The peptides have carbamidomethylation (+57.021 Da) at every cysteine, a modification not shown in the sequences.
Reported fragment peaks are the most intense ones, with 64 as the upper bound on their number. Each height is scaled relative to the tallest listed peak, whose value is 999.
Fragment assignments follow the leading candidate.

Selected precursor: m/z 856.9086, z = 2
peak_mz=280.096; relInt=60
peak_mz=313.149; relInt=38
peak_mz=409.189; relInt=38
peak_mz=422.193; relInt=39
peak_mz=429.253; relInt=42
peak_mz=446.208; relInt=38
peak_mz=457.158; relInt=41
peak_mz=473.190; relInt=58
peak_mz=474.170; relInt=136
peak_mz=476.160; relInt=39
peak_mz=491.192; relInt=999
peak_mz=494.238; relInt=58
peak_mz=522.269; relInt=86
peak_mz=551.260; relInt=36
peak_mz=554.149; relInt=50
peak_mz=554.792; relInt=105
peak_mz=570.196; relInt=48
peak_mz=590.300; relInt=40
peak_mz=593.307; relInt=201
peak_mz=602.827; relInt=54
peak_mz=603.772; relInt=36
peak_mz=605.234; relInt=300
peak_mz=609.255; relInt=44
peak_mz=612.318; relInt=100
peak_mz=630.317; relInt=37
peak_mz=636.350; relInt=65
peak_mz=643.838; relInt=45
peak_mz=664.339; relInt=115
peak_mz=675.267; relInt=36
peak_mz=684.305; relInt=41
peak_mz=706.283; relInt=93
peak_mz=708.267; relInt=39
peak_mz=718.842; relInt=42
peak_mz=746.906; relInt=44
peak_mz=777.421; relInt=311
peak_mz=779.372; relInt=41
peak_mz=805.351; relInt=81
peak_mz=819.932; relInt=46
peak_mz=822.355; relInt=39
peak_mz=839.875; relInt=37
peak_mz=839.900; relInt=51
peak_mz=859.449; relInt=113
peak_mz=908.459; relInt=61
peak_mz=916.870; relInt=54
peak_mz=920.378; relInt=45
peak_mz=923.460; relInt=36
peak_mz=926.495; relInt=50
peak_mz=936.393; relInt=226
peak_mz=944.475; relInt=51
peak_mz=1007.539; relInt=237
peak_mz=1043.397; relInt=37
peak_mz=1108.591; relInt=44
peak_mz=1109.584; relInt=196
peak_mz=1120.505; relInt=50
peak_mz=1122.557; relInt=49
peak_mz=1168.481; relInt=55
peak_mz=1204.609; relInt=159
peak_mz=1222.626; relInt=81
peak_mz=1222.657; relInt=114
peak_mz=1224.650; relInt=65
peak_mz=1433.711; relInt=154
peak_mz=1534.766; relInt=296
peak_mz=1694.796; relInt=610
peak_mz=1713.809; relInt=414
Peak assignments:
m/z 491.192: y(4)
m/z 777.421: b(8)
m/z 605.234: y(5)
m/z 1534.766: b(15)
m/z 1007.539: b(10)
m/z 936.393: y(8)
m/z 593.307: b(6)
m/z 1204.609: b(12)-H2O
m/z 1433.711: b(14)
m/z 474.170: y(4)-NH3
m/z 664.339: b(7)
m/z 554.792: b(11)^2+
m/z 706.283: y(6)
m/z 522.269: b(5)
m/z 805.351: y(7)
m/z 1222.626: b(12)
m/z 636.350: a(7)
m/z 908.459: b(9)
m/z 280.096: y(2)
m/z 473.190: y(4)-H2O
m/z 1120.505: y(10)
m/z 1108.591: b(11)
m/z 446.208: internal MVTN
m/z 313.149: internal TNP
Candidates, best first:
#1 LGDHVAAIMVTNPNTC	very strong
Mods: only the fixed ones
Elemental formula: C71H117N21O24S2
Precursor error: +0.3 ppm
Protein: Probable glycine dehydrogenase (decarboxylating) subunit 2 (gcvPB, Q9A354)
Residues: 230-245
Organism: Caulobacter vibrioides
Peptide ends: one end was not made by the enzyme

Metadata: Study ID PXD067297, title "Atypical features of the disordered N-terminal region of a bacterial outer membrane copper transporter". Organism of origin: Caulobacter vibrioides NA1000. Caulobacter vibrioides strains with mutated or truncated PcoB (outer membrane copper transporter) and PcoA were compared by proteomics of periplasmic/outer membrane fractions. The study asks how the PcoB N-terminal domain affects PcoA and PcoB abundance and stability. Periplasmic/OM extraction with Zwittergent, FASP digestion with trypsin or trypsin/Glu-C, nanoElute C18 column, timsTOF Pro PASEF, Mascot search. Sample details: strain: NA1000; medium: PYE. Cleavage enzyme: trypsin. Run on timsTOF Pro.